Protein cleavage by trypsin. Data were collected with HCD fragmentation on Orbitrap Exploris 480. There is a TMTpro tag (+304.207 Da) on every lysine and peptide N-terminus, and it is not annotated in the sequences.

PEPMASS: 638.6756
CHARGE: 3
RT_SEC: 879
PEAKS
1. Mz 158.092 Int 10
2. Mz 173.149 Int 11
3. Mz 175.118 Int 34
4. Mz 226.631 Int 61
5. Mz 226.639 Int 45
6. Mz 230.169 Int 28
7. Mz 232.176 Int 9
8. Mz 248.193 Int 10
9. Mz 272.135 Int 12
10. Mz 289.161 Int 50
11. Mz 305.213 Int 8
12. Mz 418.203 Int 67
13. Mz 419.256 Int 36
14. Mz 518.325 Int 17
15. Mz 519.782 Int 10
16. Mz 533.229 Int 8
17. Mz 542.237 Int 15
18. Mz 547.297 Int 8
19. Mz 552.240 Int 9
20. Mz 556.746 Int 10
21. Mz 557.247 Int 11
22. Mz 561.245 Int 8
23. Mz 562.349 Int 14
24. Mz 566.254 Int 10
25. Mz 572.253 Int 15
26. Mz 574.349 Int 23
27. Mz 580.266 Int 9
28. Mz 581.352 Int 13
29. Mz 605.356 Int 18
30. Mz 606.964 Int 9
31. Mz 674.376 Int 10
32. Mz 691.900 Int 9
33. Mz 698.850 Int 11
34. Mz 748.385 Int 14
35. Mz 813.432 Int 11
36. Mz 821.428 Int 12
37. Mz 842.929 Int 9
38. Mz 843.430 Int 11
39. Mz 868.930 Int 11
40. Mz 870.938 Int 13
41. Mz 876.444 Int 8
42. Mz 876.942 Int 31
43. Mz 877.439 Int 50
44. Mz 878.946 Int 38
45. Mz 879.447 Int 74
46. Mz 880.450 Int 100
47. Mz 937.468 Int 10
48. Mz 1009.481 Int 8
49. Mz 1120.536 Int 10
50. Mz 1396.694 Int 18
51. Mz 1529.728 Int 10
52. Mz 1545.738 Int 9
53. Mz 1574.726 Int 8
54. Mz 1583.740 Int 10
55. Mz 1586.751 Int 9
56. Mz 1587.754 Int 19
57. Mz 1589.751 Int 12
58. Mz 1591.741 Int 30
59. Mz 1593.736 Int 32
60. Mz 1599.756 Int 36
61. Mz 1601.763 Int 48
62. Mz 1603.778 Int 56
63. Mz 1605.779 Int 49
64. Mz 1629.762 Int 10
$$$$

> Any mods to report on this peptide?
No modification to report.

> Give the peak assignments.
158.092 → y1-17
175.118 → y1
272.135 → y2-17
289.161 → y2
305.213 → cleaved tag
418.203 → y3
419.256 → b1
518.325 → b2
533.229 → y4
547.297 → y6^2
605.356 → b3
674.376 → b4-18
698.850 → y9^2
748.385 → y10^2
813.432 → b9^2
821.428 → b5
1396.694 → y9

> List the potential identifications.
1. NVSSEQKDENR: 99%

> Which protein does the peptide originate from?
MAP/microtubule affinity-regulating kinase 3 (Mark3, Q03141), residues 641 to 651.

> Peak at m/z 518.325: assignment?
The ion observed at m/z 518.325 is b2. It represents the first 2 residues (NV), charge 1+.